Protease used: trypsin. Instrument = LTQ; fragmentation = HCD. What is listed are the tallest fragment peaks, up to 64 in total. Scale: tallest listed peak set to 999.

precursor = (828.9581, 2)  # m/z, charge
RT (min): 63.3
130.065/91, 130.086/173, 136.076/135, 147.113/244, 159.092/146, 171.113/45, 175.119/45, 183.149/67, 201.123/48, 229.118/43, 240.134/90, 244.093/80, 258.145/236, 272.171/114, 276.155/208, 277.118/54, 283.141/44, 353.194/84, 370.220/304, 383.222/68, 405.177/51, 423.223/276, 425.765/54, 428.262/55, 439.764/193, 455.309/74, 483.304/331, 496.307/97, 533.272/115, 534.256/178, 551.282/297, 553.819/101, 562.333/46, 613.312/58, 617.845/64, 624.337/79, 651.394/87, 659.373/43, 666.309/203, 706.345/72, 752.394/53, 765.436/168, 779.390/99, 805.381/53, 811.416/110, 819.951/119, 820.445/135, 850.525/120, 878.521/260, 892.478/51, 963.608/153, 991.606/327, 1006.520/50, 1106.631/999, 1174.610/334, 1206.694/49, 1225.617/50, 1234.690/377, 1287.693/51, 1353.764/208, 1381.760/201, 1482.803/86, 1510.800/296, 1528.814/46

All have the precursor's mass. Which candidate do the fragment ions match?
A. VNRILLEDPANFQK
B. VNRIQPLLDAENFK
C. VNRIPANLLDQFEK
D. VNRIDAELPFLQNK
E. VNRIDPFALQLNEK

Option C. The counts of b and y ions that match are 6 for A, 6 for B, 25 for C, 6 for D and 8 for E.

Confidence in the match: high
Annotation: 1106.63 b10, 1234.69 b11, 1174.61 y10, 483.30 b4, 991.61 b9, 370.22 b3, 551.28 y4, 1510.80 b13, 423.22 y3, 878.52 b8, 147.11 y1, 258.15 y2-H2O, 276.16 y2, 1353.76 a12, 666.31 y5, 1381.76 b12, 439.76 b8++, 534.26 y4-NH3, 130.09 y1-NH3, 765.44 b7, 963.61 a9, 820.45 p-NH3++, 850.53 a8, 819.95 p-H2O++, 533.27 y4-H2O, 553.82 b10++, 779.39 y6, 496.31 b9++, 651.39 b6, 1482.80 a13, 353.19 b3-NH3, 244.09 DQ internal, 624.34 PANLLD internal, 455.31 a4, 383.22 b7++, 617.85 b11++, 277.12 FE internal, 1287.69 y11, 405.18 QFE internal, 892.48 y7, 1006.52 y8, 1206.69 a11, 201.12 LD-CO internal, 283.14 PAN internal, 229.12 LD internal